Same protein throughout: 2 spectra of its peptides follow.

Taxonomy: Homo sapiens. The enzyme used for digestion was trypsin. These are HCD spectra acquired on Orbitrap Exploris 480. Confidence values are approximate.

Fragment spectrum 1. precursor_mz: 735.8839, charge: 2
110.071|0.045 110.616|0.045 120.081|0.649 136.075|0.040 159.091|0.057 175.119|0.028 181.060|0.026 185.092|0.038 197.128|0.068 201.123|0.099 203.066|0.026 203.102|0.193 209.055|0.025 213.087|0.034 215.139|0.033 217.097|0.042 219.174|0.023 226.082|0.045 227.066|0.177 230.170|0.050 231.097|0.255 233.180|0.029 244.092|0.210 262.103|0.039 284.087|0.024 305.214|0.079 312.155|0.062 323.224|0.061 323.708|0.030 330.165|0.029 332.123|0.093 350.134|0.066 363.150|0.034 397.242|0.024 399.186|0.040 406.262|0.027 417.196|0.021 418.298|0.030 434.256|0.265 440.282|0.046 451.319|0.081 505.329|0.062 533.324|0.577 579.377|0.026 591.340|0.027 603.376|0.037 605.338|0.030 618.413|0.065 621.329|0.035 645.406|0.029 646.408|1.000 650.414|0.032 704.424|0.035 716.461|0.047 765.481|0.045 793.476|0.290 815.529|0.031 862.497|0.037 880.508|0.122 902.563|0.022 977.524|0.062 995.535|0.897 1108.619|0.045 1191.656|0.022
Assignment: (tmtpro)-EVIFSDITEN
Confidence in the match: 0.99
Labelled peaks:
110.071|0.045 [?] 110.616|0.045 [?] 120.081|0.649 [imm(F)] 136.075|0.040 [?] 159.091|0.057 [?] 175.119|0.028 [?] 181.060|0.026 [?] 185.092|0.038 [?] 197.128|0.068 [internal IT-H2O] 201.123|0.099 [?] 203.066|0.026 [internal SD] 203.102|0.193 [internal TE-CO] 209.055|0.025 [?] 213.087|0.034 [internal TE-H2O] 215.139|0.033 [internal IT] 217.097|0.042 [?] 219.174|0.023 [?] 226.082|0.045 [?] 227.066|0.177 [?] 230.170|0.050 [?] 231.097|0.255 [internal TE] 233.180|0.029 [?] 244.092|0.210 [y2-H2O] 262.103|0.039 [y2] 284.087|0.024 [?] 305.214|0.079 [intact tag] 312.155|0.062 [internal DIT-H2O] 323.224|0.061 [?] 323.708|0.030 [?] 330.165|0.029 [internal DIT] 332.123|0.093 [internal FSD-H2O] 350.134|0.066 [internal FSD] 363.150|0.034 [y3] 397.242|0.024 [?] 399.186|0.040 [?] 406.262|0.027 [a1] 417.196|0.021 [internal SDIT] 418.298|0.030 [?] 434.256|0.265 [b1] 440.282|0.046 [?] 451.319|0.081 [?] 505.329|0.062 [a2] 533.324|0.577 [b2] 579.377|0.026 [?] 591.340|0.027 [?] 603.376|0.037 [?] 605.338|0.030 [?] 618.413|0.065 [a3] 621.329|0.035 [?] 645.406|0.029 [?] 646.408|1.000 [b3] 650.414|0.032 [?] 704.424|0.035 [?] 716.461|0.047 [?] 765.481|0.045 [a4] 793.476|0.290 [b4] 815.529|0.031 [?] 862.497|0.037 [b5-H2O] 880.508|0.122 [b5] 902.563|0.022 [?] 977.524|0.062 [b6-H2O] 995.535|0.897 [b6] 1108.619|0.045 [b7] 1191.656|0.022 [b8-H2O]

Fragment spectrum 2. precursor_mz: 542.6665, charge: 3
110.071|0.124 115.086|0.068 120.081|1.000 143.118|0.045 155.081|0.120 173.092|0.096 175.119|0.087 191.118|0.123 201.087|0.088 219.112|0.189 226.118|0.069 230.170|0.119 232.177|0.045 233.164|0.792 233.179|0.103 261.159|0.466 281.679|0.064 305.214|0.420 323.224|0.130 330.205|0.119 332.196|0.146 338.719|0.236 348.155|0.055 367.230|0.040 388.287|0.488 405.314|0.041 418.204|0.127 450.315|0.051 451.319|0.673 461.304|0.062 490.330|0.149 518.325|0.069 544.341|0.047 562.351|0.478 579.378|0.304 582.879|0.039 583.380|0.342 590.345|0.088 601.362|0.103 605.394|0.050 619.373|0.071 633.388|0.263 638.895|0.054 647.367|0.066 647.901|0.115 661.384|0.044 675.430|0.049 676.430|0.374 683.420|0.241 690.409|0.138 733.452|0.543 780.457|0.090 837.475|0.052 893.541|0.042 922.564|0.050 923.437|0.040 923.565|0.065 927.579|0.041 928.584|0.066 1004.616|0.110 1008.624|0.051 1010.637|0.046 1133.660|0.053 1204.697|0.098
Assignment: IFAEK(tmtpro)GPQK(tmtpro)
Confidence in the match: 0.99
Labelled peaks:
110.071|0.124 [?] 115.086|0.068 [?] 120.081|1.000 [imm(F)] 143.118|0.045 [?] 155.081|0.120 [internal GP] 173.092|0.096 [internal AE-CO] 175.119|0.087 [?] 191.118|0.123 [internal FA-CO] 201.087|0.088 [internal AE] 219.112|0.189 [internal FA] 226.118|0.069 [internal PQ] 230.170|0.119 [?] 232.177|0.045 [?] 233.164|0.792 [a2] 233.179|0.103 [?] 261.159|0.466 [b2] 281.679|0.064 [y2-NH3^2] 305.214|0.420 [intact tag] 323.224|0.130 [?] 330.205|0.119 [y3-NH3^2] 332.196|0.146 [b3] 338.719|0.236 [y3^2] 348.155|0.055 [internal FAE] 367.230|0.040 [y4^2] 388.287|0.488 [?] 405.314|0.041 [?] 418.204|0.127 [?] 450.315|0.051 [?] 451.319|0.673 [y1] 461.304|0.062 [?] 490.330|0.149 [internal K(tmtpro)G] 518.325|0.069 [?] 544.341|0.047 [?] 562.351|0.478 [y2-NH3] 579.378|0.304 [y2] 582.879|0.039 [?] 583.380|0.342 [y5^2] 590.345|0.088 [?] 601.362|0.103 [internal EK(tmtpro)G-H2O] 605.394|0.050 [?] 619.373|0.071 [internal EK(tmtpro)G] 633.388|0.263 [internal AEK(tmtpro)] 638.895|0.054 [y6-H2O^2] 647.367|0.066 [?] 647.901|0.115 [y6^2] 661.384|0.044 [?] 675.430|0.049 [?] 676.430|0.374 [y3] 683.420|0.241 [y7^2] 690.409|0.138 [internal AEK(tmtpro)G] 733.452|0.543 [y4] 780.457|0.090 [internal FAEK(tmtpro)] 837.475|0.052 [?] 893.541|0.042 [b5] 922.564|0.050 [?] 923.437|0.040 [?] 923.565|0.065 [?] 927.579|0.041 [?] 928.584|0.066 [?] 1004.616|0.110 [?] 1008.624|0.051 [?] 1010.637|0.046 [?] 1133.660|0.053 [?] 1204.697|0.098 [?]

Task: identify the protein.
Tenascin (TNC, P24821).